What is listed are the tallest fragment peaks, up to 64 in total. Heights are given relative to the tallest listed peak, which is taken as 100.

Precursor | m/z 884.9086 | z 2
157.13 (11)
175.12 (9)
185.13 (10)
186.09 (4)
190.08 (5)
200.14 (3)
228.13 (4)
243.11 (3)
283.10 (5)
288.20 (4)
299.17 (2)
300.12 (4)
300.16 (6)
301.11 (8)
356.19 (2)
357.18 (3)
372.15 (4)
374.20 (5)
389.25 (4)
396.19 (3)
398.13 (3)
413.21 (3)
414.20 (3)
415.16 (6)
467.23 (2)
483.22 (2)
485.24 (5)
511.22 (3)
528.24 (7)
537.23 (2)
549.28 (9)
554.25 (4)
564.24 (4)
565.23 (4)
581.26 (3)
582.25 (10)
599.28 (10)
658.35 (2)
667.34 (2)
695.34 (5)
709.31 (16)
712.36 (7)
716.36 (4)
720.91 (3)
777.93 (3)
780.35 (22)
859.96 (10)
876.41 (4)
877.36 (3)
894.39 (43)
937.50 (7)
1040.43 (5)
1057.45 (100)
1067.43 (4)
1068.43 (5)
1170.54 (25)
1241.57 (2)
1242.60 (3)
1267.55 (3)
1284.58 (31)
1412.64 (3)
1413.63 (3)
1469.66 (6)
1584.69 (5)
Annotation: 175.12 is y1; 288.20 is y2; 389.25 is y3; 549.28 is y4; 709.31 is y5; 780.35 is y6; 894.39 is y7; 1057.45 is y8; 1170.54 is y9; 1284.58 is y10; 1412.64 is y11; 1469.66 is y12; 1584.69 is y13; 185.13 is b2; 300.16 is b3; 357.18 is b4; 485.24 is b5; 599.28 is b6; 712.36 is b7; 877.36 is y7-NH3; 1040.43 is y8-NH3; 1267.55 is y10-NH3; 467.23 is b5-H2O; 581.26 is b6-H2O; 582.25 is b6-NH3; 695.34 is b7-NH3; 157.13 is a2; 186.09 is int GQ; 200.14 is int NI-CO; 228.13 is int NI; 243.11 is int QN; 301.11 is int DGQ; 356.19 is int QNI; 414.20 is int LDGQ; 415.16 is int DGQN; 1413.63 is y11 isotope
Proposed peptides:
1) ALDGQNIYNAC[Carbamidomethyl]C[Carbamidomethyl]TLR | 99%
PTMs: carbamidomethylation on C11 and carbamidomethylation on C12; Molecular formula: C72H117N23O25S2; Share of listed intensity explained: 79%; Backbone bonds with an ion: 13 of 14; Measured neutral mass: 1767.803 Da

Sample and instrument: Source species: Homo sapiens. Recorded for this sample: run type: fraction series; strain: Hep3B; material: cells; health: hepatocellular carcinoma; method: Q Exactive, data-dependent LC-MS/MS; fraction: fraction 5. Fragmented using HCD.